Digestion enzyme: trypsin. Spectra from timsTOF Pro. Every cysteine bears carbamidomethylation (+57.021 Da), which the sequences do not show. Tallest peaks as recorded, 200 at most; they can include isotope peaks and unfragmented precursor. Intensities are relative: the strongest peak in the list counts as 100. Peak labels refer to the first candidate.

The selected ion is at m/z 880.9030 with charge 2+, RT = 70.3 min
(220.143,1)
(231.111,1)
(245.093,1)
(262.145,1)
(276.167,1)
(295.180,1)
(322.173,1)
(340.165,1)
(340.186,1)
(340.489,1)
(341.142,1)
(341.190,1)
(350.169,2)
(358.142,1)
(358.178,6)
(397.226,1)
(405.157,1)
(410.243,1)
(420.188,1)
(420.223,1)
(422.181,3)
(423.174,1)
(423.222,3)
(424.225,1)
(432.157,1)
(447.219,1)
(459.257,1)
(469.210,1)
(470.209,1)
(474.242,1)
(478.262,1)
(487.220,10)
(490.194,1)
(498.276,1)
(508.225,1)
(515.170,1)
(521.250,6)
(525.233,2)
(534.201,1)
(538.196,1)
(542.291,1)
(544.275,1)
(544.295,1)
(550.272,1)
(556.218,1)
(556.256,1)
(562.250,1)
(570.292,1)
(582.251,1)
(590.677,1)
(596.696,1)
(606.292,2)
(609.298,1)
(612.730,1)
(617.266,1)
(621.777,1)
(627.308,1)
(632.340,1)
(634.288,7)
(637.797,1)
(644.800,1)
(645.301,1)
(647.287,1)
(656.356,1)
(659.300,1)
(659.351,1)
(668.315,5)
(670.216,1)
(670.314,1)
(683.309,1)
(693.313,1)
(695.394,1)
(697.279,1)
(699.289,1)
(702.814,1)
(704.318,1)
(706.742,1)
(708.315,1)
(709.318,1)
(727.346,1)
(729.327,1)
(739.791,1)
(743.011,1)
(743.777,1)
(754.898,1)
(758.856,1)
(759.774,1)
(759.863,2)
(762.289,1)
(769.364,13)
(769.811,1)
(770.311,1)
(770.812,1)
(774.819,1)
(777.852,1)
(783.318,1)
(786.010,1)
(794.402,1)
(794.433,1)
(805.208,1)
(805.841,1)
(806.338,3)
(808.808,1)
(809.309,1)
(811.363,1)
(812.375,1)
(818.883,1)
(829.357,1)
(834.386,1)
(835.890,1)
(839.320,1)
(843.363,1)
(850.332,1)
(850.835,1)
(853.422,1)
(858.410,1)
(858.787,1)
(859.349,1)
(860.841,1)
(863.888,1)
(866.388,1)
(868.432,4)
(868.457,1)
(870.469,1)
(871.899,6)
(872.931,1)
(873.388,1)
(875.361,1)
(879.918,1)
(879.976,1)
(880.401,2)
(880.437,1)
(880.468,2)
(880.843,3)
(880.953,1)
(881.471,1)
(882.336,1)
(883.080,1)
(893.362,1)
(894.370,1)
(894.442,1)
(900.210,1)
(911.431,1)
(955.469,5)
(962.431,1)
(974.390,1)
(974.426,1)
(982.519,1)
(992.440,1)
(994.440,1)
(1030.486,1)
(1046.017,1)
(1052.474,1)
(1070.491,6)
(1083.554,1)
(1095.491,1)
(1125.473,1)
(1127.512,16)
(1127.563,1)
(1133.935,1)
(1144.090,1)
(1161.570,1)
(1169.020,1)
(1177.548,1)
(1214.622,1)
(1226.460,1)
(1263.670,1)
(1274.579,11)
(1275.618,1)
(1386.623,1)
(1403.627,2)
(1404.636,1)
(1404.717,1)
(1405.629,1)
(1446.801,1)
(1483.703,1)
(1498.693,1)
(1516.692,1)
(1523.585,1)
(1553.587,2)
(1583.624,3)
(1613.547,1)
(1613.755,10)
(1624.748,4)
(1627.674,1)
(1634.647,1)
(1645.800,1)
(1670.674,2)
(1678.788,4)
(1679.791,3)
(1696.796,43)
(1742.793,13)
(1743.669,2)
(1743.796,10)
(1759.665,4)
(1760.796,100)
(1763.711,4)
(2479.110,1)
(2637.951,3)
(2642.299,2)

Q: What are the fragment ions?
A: 422.181: y3 | 521.250: y4 | 668.315: y5 | 769.364: y6 | 868.432: y7 | 955.469: y8 | 1070.491: y9 | 1127.512: y10 | 1274.579: y11 | 637.797: y11^2+ | 1403.627: y12 | 1516.692: y13 | 758.856: y13^2+ | 1613.755: y14 | 245.093: b2 | 358.178: b3 | 487.220: b4 | 634.288: b5 | 806.338: b7 | 893.362: b8 | 992.440: b9 | 405.157: y3-17 | 1052.474: y9-18 | 693.313: y12-18^2+ | 1498.693: y13-18 | 340.165: b3-18 | 423.222: b4-64 | 469.210: b4-18 | 570.292: b5-64 | 627.308: b6-64 | 875.361: b8-18 | 974.426: b9-18 | 1275.618: b12-64 | 606.292: a5 | 871.899: prec-18^2+ | 1760.796: prec | 322.173: internal PLE-18 | 340.186: internal PLE | 508.225: internal TFVC | 544.275: internal PLEFG | 659.300: internal PLEFGD | 424.225: b4-64 M+1 | 1404.636: y12 M+1 | 1405.629: y12 M+2

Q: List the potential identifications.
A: {"M[+15.9949]PLEFGDSVTFVCSR": "almost certain, 99%"}

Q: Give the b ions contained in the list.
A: b2, b3, b4, b5, b7, b8 and b9.

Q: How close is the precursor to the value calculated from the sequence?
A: The deviation from the calculated m/z of 880.9027 is +0.3 ppm.